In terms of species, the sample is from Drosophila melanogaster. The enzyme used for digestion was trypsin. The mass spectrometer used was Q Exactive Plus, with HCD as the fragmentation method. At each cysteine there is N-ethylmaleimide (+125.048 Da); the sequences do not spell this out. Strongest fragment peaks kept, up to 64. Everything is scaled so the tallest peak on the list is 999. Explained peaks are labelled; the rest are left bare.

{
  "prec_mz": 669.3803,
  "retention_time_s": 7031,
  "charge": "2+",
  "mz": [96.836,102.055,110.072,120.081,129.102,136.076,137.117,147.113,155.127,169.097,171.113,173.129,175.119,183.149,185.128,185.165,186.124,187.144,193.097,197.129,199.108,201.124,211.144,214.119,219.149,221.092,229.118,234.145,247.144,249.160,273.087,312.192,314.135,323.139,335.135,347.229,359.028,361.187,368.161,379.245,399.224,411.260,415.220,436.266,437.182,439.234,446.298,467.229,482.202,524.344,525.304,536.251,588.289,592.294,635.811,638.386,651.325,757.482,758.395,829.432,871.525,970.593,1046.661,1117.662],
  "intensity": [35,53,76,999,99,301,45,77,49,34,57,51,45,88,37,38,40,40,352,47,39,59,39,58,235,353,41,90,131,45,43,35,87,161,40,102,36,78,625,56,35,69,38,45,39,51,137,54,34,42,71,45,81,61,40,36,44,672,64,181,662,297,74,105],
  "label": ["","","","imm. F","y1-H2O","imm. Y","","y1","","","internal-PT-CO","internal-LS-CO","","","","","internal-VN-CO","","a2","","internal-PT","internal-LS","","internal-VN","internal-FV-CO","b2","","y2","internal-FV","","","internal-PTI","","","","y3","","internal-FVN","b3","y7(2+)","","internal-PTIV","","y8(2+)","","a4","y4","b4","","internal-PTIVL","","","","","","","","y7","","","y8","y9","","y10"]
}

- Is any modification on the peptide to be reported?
  No modification to report.

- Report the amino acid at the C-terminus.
  Residue: lysine (K).

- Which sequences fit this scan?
  #1 GYFVNPTIVLSK	secure

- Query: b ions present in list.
  b2, b3 and b4.

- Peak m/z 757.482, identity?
  For m/z 757.482, the assignment is y7: the last 7 residues (PTIVLSK), charge 1+.

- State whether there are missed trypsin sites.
  Missed sites: 0.